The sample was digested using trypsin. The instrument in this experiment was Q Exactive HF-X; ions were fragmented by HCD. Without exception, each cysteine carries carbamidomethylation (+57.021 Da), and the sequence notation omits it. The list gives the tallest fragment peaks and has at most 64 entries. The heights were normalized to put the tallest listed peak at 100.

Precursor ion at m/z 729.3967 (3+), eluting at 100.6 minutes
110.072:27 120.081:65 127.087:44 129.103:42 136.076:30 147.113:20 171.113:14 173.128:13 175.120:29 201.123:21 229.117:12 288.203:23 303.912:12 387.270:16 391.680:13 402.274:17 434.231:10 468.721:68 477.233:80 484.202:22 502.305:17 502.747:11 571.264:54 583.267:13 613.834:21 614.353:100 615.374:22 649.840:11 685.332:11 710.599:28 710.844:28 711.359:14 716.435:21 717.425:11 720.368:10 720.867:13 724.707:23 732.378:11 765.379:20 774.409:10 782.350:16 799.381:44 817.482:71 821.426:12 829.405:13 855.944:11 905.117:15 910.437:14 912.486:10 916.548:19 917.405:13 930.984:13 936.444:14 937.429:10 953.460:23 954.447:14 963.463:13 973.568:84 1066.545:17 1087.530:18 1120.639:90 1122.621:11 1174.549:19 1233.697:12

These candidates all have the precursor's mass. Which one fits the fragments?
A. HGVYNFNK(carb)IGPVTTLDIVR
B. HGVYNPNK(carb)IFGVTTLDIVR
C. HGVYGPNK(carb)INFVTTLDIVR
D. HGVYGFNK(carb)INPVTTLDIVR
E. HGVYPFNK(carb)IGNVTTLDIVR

HGVYNPNK(carb)IFGVTTLDIVR, option B. Matched b and y ions per candidate: 9 for A, 16 for B, 8 for C, 8 for D and 8 for E.

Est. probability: 0.90
Ions assigned: 1120.639 -> y10, 973.568 -> y9, 477.233 -> b8 2+, 817.482 -> y7, 468.721 -> b8-NH3 2+, 120.081 -> immonium F, 571.264 -> b5, 136.076 -> immonium Y, 175.120 -> y1, 110.072 -> immonium H, 953.460 -> b8, 615.374 -> y5, 716.435 -> y6, 201.123 -> internal VT, 916.548 -> y8, 1066.545 -> b9, 502.305 -> y4, 387.270 -> y3, 782.350 -> b7, 936.444 -> b8-NH3, 173.128 -> internal VT-CO, 391.680 -> b7 2+, 229.117 -> b4 2+